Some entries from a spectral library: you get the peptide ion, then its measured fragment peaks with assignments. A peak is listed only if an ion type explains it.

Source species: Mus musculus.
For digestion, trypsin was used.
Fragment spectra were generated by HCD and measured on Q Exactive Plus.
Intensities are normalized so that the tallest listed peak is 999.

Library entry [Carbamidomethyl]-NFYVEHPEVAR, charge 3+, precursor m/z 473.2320
110.071   512 immonium H
120.081   548 immonium F
136.076   444 immonium Y
144.077   174 a1
172.071   130 b1
175.119   282 y1
249.098   194 int. EH-H2O
267.108   167 int. EH
286.164   173 y5++
291.144   160 a2
345.224   168 y3
345.688   70 y6-H2O++
354.692   339 y6++
366.178   104 int. VEH
410.209   77 y7-H2O++
419.213   95 y7++
468.748   265 y8++
550.278   199 y9++
571.319   999 y5
708.377   165 y6
837.412   167 y7
Conf.: 85%

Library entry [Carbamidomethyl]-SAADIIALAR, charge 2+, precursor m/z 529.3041
86.097   740 immonium L/I
117.066   630 a1
143.082   222 int. AA
175.119   320 y1
188.103   999 a2
198.086   239 b2-H2O
216.098   625 b2
287.134   77 b3
359.241   81 y3
402.160   331 b4
413.243   108 y4-NH3
430.276   193 y4
515.241   71 b5
543.361   371 y5
656.442   459 y6
771.473   343 y7
842.511   841 y8
913.541   164 y9
Conf.: 85%